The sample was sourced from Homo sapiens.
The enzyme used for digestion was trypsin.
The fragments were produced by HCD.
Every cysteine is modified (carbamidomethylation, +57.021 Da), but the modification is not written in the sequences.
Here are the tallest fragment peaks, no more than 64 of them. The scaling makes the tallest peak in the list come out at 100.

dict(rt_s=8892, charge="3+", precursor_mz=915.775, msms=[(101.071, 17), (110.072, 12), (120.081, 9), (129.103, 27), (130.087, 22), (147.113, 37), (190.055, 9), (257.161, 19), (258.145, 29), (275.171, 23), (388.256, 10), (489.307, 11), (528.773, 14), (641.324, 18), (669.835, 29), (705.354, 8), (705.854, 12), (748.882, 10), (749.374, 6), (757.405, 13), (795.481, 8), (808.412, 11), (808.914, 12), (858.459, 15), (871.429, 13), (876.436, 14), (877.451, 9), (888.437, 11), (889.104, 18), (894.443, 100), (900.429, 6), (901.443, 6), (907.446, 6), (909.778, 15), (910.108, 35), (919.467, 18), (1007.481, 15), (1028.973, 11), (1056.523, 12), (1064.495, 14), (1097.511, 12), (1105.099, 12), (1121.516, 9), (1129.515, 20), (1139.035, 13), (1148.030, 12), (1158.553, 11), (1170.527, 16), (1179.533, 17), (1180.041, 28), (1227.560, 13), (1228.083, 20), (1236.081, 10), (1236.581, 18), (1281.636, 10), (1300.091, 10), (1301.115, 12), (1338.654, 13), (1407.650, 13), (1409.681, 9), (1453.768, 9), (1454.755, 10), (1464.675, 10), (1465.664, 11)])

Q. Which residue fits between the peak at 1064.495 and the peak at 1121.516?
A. The gap is 57.021, which matches glycine (G), residue mass 57.021.

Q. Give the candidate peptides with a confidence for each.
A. (ac)-M(ox)NFLRGVMGGQSAGPQHTEAETIQK
How sure: secure, 98%

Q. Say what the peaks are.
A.
* 147.113 = y1+
* 275.171 = y2+
* 388.256 = y3+
* 489.307 = y4+
* 919.467 = y8+
* 1056.523 = y9+
* 528.773 = y9++
* 1281.636 = y11+
* 641.324 = y11++
* 1338.654 = y12+
* 669.835 = y12++
* 1409.681 = y13+
* 705.354 = y13++
* 748.882 = y14++
* 190.055 = b1+
* 876.436 = b7+
* 1007.481 = b8+
* 1064.495 = b9+
* 1121.516 = b10+
* 1407.650 = b13+
* 1464.675 = b14+
* 1028.973 = b19++
* 1179.533 = b22++
* 1236.081 = b23++
* 1300.091 = b24++
* 129.103 = y1-H2O+
* 130.087 = y1-NH3+
* 257.161 = y2-H2O+
* 258.145 = y2-NH3+
* 1170.527 = b22-H2O++
* 1227.560 = b23-NH3++
* 894.443 = p-CH4SO+++
* 909.778 = p-H2O+++
* 910.108 = p-NH3+++
* 101.071 = immonium Q
* 110.072 = immonium H
* 120.081 = immonium F
* 705.854 = y13++ isotope
* 1180.041 = b22++ isotope
* 1236.581 = b23++ isotope

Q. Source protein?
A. General vesicular transport factor p115 (USO1, O60763), residues 1 to 25.

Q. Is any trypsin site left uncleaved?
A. 1, located after R5.